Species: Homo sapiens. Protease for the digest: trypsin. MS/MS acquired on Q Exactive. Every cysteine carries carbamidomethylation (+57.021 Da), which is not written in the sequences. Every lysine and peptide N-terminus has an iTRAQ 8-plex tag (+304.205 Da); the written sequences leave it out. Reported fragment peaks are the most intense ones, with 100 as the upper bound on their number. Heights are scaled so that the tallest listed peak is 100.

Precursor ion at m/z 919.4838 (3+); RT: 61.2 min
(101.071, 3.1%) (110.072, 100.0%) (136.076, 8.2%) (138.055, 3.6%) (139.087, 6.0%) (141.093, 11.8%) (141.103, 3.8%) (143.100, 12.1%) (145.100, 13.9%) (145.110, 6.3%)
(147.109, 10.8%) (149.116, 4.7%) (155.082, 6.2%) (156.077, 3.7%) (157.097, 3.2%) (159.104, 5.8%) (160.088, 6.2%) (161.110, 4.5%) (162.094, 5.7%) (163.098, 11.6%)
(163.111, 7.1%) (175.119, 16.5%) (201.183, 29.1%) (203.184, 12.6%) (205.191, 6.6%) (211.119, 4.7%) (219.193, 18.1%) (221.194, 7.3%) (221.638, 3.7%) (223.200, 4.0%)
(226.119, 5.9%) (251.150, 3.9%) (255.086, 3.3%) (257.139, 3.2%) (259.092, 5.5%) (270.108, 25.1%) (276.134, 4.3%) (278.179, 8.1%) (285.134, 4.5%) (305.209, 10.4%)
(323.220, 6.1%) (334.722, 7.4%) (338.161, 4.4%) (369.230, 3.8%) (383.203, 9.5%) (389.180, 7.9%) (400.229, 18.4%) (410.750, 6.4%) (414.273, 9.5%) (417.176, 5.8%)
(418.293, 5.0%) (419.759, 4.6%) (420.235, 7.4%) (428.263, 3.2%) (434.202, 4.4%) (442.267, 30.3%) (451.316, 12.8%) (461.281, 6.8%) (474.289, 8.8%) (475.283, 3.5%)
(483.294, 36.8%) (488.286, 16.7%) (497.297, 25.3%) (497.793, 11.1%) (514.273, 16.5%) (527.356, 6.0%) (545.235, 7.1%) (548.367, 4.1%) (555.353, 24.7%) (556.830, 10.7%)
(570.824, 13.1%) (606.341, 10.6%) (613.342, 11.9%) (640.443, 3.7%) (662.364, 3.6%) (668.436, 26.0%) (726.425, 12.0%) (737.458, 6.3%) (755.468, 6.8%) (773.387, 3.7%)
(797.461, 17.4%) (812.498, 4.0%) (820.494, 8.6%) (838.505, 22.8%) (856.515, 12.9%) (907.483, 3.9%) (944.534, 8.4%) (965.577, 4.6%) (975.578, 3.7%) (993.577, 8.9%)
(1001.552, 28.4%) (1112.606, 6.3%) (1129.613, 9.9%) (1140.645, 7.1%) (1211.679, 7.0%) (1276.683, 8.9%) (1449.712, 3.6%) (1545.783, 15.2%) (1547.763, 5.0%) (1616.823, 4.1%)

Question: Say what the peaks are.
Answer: y1 +R 175.119, y3 +PQ 400.229, y4 +N 514.273, y5 +V 613.342, y6 +L 726.425, y7 +A 797.461, y8 +F 944.534, y9 +G 1001.552, y10 +Q 1129.613, y11 +F 1276.683, y14 +PGD 1545.783, y14²⁺ 773.387, y15 +A 1616.823, b1 +H 442.267, b1²⁺ 221.638, b2 +L 555.353, b2²⁺ 278.179, b3 +I 668.436, b3²⁺ 334.722, b4 +S 755.468, b5 +T 856.515, b6 +H 993.577, b6²⁺ 497.297, b7 +F 1140.645, b7²⁺ 570.824, b8 +A 1211.679, b8²⁺ 606.341, y3-NH3 383.203, b4-H2O 737.458, b4-H2O²⁺ 369.230, b5-H2O 838.505, b5-H2O²⁺ 419.759, b6-H2O 975.578, b6-H2O²⁺ 488.286, a1 414.273, a2 527.356, a3 640.443, a6 965.577, internal-PG 155.082, internal-PQ 226.119, internal-HF-CO 257.139, internal-PGD 270.108, internal-FQ 276.134, internal-HF 285.134, internal-PGDF 417.176, internal-PGDFQ 545.235, immonium Q 101.071, immonium H 110.072

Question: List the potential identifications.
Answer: HLISTHFAPGDFQGFALVNPQR [very high, 99%]

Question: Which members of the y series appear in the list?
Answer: y1, y3, y4, y5, y6, y7, y8, y9, y10, y11, y14 and y15.

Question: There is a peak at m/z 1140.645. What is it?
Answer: The annotation at m/z 1140.645 is b7, which stands for the first 7 residues (HLISTHF), charge 1+.

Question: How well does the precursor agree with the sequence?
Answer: By calculation the m/z is 919.4907, which means an error of -7.5 ppm.

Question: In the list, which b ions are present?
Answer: b1, b2, b3, b4, b5, b6, b7 and b8.